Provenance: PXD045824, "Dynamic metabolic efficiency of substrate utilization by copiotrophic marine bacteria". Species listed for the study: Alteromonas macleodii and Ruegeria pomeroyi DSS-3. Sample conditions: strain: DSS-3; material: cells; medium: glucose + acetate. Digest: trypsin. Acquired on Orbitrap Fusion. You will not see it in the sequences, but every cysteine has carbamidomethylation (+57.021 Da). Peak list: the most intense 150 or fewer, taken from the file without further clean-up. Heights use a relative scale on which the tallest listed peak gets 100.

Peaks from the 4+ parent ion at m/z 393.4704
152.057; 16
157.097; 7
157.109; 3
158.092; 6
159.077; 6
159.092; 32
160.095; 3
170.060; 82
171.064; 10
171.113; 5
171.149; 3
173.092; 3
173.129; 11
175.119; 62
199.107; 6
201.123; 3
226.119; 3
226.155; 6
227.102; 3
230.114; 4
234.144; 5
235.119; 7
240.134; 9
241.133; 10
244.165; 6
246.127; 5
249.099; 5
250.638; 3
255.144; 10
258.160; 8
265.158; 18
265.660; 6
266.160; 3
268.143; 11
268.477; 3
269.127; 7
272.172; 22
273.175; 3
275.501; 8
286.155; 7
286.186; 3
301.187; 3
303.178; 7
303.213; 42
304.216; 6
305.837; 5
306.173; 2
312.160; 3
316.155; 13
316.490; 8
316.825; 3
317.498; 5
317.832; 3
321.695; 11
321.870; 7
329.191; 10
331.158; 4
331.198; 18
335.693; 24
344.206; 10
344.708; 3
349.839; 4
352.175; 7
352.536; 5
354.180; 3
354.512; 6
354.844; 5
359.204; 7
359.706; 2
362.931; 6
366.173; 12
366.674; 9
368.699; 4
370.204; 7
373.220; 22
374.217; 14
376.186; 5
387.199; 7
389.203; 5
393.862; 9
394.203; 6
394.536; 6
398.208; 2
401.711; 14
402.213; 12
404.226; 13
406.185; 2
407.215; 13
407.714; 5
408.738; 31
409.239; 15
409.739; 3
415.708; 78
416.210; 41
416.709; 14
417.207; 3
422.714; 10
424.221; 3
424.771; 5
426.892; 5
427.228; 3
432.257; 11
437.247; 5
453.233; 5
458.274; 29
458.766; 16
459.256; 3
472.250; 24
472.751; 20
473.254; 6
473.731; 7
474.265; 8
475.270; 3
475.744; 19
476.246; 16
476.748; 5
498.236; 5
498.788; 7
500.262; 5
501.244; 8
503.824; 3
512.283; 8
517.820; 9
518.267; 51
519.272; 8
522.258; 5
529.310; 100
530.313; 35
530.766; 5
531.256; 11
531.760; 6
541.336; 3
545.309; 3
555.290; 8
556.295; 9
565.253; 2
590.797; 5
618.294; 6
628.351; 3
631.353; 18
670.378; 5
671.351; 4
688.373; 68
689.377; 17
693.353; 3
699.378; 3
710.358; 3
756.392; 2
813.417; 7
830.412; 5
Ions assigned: 175.119 y1 +R, 303.213 y2 +K, 432.257 y3 +E, 529.310 y4 +P, 265.158 y4^2, 359.204 y12^4, 250.638 b4^2, 286.155 b5^2 +A, 670.378 b6 +V, 335.693 b6^2, 830.412 b7 +C, 415.708 b7^2, 472.250 b8^2 +I, 157.109 y1-H2O, 158.092 y1-NH3, 286.186 y2-NH3, 512.283 y4-NH3, 565.253 int PHAVC, 265.660 y4^2 M+1, 266.160 y4^2 M+2, 304.216 y2 M+1, 416.210 b7^2 M+1, 416.709 b7^2 M+2, 417.207 b7^2 M+3, 472.751 b8^2 M+1, 473.254 b8^2 M+2, 530.313 y4 M+1
Best candidate: HKPHAVCIVPEKR, probability 0.99
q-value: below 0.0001; From protein: Pyridoxine 5'-phosphate synthase (pdxJ, Q3V7J3); Species: Ruegeria pomeroyi; Measured neutral mass: 1569.852 Da